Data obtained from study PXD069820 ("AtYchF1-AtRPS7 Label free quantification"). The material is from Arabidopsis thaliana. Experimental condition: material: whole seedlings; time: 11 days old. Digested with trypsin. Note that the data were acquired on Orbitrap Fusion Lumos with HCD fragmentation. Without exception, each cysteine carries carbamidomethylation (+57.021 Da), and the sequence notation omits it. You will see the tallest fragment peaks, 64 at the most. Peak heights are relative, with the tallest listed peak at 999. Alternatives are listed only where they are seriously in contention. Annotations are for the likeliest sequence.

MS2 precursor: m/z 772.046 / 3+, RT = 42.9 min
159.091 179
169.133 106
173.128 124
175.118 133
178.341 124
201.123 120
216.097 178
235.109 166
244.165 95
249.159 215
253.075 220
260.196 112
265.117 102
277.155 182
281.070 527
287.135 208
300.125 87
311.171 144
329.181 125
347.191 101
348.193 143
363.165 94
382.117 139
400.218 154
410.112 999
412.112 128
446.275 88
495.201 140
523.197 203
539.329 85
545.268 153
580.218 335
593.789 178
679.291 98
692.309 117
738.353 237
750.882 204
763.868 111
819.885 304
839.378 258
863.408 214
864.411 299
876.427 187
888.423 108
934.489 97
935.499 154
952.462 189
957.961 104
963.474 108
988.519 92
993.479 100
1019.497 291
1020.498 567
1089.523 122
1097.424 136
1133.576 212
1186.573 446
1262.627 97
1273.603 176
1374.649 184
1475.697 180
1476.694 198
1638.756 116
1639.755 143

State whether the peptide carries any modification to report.
No, there is none to report.

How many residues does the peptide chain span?
Residues: 20.

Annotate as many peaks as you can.
ion	m/z
y3	347.19
y6	692.31
y7	839.38
y8	952.46
y9	1089.52
y9++	545.27
y10	1186.57
y10++	593.79
y11	1273.60
y12	1374.65
y13	1475.70
y13++	738.35
y14	1638.76
y14++	819.89
y15++	876.43
y16++	957.96
y17++	993.48
b2	201.12
b3	329.18
b4	400.22
b3-H2O	311.17
a2	173.13
internal SQA	287.14
internal AYL	348.19
internal QAY	363.17
y13 isotope	1476.69
y14 isotope	1639.76

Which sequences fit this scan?
LSQAYLYTTSPHLFSEEAEK (prob. 99%)